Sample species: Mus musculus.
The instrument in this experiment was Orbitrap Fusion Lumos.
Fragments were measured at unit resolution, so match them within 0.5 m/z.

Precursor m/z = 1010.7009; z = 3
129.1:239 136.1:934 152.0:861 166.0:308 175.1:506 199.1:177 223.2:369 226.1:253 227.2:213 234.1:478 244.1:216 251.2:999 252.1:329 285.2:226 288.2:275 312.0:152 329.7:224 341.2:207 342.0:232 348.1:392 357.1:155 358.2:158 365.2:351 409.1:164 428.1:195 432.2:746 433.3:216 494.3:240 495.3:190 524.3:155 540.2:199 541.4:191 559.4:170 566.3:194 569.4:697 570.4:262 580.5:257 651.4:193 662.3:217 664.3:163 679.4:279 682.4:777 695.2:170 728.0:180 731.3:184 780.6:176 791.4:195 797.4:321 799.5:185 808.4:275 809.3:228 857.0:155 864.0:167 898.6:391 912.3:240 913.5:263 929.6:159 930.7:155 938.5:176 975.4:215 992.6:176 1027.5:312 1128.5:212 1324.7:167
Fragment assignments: none made
Proposed sequence: no peptide assigned
Precursor neutral mass: 3029.081 Da